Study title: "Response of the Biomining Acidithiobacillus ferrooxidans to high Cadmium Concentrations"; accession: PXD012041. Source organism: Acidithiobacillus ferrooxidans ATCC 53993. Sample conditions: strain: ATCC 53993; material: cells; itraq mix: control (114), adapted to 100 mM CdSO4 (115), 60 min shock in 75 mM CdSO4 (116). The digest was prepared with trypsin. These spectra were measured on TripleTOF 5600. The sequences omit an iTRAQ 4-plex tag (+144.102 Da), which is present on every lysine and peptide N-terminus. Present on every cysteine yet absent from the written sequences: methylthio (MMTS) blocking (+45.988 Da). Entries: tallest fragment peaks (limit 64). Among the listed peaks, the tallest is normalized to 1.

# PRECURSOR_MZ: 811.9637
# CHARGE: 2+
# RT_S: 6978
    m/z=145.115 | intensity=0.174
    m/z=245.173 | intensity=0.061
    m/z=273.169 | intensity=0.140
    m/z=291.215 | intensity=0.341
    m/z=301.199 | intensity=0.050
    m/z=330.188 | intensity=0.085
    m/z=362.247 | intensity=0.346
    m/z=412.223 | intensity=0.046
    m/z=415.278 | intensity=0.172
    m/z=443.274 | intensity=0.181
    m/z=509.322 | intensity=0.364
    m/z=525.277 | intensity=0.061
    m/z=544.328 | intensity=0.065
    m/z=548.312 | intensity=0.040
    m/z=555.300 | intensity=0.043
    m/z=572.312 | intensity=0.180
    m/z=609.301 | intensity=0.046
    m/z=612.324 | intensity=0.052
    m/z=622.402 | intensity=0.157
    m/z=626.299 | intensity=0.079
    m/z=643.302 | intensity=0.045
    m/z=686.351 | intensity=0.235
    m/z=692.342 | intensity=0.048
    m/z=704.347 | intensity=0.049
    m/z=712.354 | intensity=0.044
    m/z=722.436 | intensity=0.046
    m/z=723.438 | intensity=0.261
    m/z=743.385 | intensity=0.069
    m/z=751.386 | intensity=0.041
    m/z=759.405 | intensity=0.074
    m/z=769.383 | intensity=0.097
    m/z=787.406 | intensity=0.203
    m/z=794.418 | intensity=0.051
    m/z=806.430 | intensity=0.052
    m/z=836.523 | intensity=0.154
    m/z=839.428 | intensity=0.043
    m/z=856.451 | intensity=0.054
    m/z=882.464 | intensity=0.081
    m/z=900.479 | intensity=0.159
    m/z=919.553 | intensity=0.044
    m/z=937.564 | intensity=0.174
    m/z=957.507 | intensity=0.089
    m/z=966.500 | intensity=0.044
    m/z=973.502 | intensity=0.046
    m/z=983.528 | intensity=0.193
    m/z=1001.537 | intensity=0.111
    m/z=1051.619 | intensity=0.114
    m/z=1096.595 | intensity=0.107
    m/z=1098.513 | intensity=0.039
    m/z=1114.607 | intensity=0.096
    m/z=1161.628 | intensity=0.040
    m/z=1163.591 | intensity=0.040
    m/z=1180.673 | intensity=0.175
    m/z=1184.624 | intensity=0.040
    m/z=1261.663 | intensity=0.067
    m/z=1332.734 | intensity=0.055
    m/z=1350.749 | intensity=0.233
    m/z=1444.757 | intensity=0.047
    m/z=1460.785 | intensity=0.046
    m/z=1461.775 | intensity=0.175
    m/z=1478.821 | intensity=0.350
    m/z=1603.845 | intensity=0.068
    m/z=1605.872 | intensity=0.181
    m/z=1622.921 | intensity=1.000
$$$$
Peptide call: QGLENTLTLFAK, 99%
Elemental formula: C68[13C]6H123N17[15N]2O21
Calculated mass: 1621.9283 Da
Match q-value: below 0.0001
From protein: Protein GrpE (grpE, B5ENA4)
Species: Acidithiobacillus ferrooxidans
Measured neutral mass: 1621.913 Da
Order taken from the database: none
What each peak is: 245.173 (a1) | 273.169 (b1) | 291.215 (y1) | 330.188 (b2) | 362.247 (y2) | 415.278 (a3) | 443.274 (b3) | 509.322 (y3) | 555.300 (b4-NH3) | 572.312 (b4) | 622.402 (y4) | 686.351 (b5) | 723.438 (y5) | 759.405 (a6) | 769.383 (b6-H2O) | 787.406 (b6) | 836.523 (y6) | 882.464 (b7-H2O) | 900.479 (b7) | 983.528 (b8-H2O) | 1001.537 (b8) | 1051.619 (y8) | 1096.595 (b9-H2O) | 1114.607 (b9) | 1180.673 (y9) | 1332.734 (b11) | 1350.749 (y11) | 1622.921 (p)